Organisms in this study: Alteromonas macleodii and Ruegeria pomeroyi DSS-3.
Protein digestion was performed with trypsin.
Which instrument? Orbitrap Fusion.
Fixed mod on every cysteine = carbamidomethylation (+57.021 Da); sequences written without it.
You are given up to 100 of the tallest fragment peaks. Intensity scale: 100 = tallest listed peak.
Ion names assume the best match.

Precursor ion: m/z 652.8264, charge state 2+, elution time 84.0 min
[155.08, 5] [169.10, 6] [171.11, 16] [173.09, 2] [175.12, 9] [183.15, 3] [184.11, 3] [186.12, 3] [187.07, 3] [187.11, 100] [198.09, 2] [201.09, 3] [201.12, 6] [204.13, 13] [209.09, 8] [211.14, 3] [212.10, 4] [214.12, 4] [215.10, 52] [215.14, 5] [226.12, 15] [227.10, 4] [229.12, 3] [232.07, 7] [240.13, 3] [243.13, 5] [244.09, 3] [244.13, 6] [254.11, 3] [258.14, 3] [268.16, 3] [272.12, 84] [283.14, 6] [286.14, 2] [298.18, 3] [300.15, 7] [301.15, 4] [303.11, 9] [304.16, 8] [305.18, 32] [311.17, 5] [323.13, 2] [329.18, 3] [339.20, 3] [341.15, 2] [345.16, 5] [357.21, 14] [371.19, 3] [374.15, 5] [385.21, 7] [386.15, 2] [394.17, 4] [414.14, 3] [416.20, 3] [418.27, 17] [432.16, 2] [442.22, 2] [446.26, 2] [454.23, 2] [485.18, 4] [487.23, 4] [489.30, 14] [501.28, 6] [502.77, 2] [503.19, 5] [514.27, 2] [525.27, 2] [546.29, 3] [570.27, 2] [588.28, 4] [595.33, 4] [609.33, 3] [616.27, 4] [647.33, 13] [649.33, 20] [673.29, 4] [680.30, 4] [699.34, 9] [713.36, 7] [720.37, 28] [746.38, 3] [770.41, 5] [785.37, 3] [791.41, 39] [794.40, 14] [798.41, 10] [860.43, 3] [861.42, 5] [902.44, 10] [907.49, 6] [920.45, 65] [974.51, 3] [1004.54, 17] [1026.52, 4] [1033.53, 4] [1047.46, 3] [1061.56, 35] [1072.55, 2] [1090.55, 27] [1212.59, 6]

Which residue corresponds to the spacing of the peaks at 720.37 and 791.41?
The step is 71.04; alanine (A) has residue mass 71.04 and matches it.

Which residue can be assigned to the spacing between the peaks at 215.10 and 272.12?
The peaks are 57.02 apart, matching glycine (G) with residue mass 57.02.

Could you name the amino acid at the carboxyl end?
Lysine, symbol K.

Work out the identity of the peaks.
| m/z | ion |
|---|---|
| 204.13 | y(2) |
| 305.18 | y(3) |
| 418.27 | y(4) |
| 489.30 | y(5) |
| 649.33 | y(6) |
| 720.37 | y(7) |
| 791.41 | y(8) |
| 920.45 | y(9) |
| 1033.53 | y(10) |
| 1090.55 | y(11) |
| 215.10 | b(2) |
| 272.12 | b(3) |
| 385.21 | b(4) |
| 186.12 | y(2)-H2O |
| 902.44 | y(9)-H2O |
| 1072.55 | y(11)-H2O |
| 254.11 | b(3)-H2O |
| 187.11 | a(2) |
| 244.13 | a(3) |
| 357.21 | a(4) |
| 171.11 | internal GI |
| 173.09 | internal EA-CO |
| 201.09 | internal EA |
| 215.14 | internal LT |
| 232.07 | internal AC |
| 243.13 | internal IE |
| 300.15 | internal GIE |
| 303.11 | internal AAC |
| 345.16 | internal CAL |
| 371.19 | internal GIEA |
| 374.15 | internal AACA |
| 416.20 | internal ACAL |
| 432.16 | internal EAAC |

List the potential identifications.
1. DVGIEAACALTGK	high, 99%
Apparently also in the isolation window: DKGPLFTLEER (2+), giving y(1) 175.12, y(2) 304.16, y(4) 546.29, y(5) 647.33, y(6) 794.40, y(7) 907.49, y(8) 1004.54, y(9) 1061.56